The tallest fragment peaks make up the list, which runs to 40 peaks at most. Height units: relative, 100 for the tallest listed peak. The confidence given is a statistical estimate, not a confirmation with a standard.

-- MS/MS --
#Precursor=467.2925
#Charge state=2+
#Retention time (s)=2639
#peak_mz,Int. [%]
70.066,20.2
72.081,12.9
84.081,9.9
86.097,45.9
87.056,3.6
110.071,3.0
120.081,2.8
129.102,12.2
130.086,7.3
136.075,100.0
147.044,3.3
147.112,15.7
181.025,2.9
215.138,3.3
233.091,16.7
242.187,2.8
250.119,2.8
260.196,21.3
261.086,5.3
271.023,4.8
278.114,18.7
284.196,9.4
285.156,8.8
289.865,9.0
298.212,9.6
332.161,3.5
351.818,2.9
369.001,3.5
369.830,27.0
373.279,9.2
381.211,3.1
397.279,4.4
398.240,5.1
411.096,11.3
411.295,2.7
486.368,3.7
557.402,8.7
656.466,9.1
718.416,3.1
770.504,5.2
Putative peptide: YNVALILK 99%
PTMs: none
Precursor error: +1.0 ppm
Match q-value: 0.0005
Measured neutral mass: 932.570 Da
Identified fragments:
- y1, 147.112
- y2, 260.196
- y3, 373.279
- y4, 486.368
- y5, 557.402
- y6, 656.466
- y7, 770.504
- b2, 278.114
- y1-H2O, 129.102
- y1-NH3, 130.086
- y2-H2O, 242.187
- b2-NH3, 261.086
- a2, 250.119
- VAL internal, 284.196
- NVA internal, 285.156
- ALI internal, 298.212
- VALI internal, 397.279
- NVAL internal, 398.240
- ALIL internal, 411.295
- immonium V, 72.081
- immonium K-NH3, 84.081
- immonium L/I, 86.097
- immonium N, 87.056
- immonium Y, 136.075

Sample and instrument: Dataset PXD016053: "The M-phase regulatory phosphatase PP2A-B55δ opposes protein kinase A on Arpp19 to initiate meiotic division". Biological source: Xenopus laevis. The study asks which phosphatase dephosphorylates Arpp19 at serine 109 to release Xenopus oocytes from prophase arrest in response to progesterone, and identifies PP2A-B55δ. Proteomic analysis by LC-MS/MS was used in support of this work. For digestion, trypsin was used. Measurements were performed with Q Exactive Plus as the instrument.